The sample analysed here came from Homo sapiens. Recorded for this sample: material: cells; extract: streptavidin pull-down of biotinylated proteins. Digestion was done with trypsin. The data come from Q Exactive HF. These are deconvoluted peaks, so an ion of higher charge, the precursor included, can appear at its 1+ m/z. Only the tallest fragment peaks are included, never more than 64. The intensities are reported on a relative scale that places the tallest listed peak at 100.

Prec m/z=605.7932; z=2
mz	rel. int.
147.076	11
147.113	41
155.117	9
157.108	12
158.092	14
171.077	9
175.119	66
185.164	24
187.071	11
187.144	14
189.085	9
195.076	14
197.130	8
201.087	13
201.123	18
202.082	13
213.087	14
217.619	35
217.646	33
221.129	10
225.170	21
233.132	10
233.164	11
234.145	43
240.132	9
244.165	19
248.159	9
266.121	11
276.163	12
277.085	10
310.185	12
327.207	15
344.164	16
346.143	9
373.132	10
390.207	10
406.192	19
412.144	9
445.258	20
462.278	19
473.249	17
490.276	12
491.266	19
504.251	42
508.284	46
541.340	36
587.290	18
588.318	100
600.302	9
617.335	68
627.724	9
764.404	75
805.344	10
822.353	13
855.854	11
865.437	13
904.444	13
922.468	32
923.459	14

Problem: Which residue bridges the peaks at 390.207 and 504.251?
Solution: Observed 114.044, residue mass 114.043, matched to asparagine (N).

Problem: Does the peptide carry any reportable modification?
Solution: Negative.

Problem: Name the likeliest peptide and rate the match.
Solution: SSNGTFINSQR [firm, 99%]

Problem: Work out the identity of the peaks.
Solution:
  764.404 y6
  617.335 y5
  175.119 y1
  504.251 y4
  922.468 y8
  158.092 y1-NH3
  157.108 y1-H2O
  147.076 a2
  390.207 y3
  600.302 y5-NH3

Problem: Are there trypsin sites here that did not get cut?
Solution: None present.

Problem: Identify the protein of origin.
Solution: Sarcolemmal membrane-associated protein (SLMAP, Q14BN4), residues 74 to 84.

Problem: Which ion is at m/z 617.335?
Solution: Peak m/z 617.335 -> y5: the last 5 residues (INSQR), charge 1+.

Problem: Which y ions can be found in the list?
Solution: y1, y3, y4, y5, y6 and y8.